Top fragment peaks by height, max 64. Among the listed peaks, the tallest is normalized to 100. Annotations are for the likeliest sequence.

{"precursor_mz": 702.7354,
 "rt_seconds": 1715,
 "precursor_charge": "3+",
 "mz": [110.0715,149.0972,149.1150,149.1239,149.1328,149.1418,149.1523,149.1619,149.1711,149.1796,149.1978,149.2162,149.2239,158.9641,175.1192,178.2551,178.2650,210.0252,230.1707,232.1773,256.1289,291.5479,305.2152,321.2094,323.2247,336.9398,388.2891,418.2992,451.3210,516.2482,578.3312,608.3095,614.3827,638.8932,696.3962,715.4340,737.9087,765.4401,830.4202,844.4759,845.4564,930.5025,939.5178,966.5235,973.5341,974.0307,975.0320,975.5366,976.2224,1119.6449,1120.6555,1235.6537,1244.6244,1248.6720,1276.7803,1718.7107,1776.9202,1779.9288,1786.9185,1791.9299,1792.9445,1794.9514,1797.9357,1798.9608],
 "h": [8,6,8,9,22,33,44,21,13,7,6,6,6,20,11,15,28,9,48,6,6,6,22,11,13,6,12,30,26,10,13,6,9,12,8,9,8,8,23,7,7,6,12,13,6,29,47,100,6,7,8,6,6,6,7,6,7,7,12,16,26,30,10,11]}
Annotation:
ion	m/z
y1 +K[+304.2071]	451.3210
y2 +Y	614.3827
y3 +T	715.4340
y4 +E	844.4759
y5 +K[+304.2071]	1276.7803
y5^2	638.8932
b1 +[+304.2071]-L	418.2992
b2 +C[+57.0215]	578.3312
b4 +HD	830.4202
b7-H2O^2	737.9087
imm(H)	110.0715
tag ion	305.2152
Proposed peptides: {"[+304.2071]-LC[+57.0215]HDK[+304.2071]ETYK[+304.2071]": 0.99}
Mods: a TMTpro tag on the N-terminus, carbamidomethylation on C2, a TMTpro tag on K5 and a TMTpro tag on K9
Error: +3.9 ppm
Bonds covered: 7 of 8
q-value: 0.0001
Source protein: Integral membrane protein 2B (Itm2b, O89051)
Neutral mass: 2105.184 Da
Order not fixed by the main ion series: H3-D4

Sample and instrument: The sample is from Mus musculus. Sample details: material: heart. The proteins underwent trypsin digestion. Fragmentation by HCD; spectra measured on Orbitrap Fusion Lumos.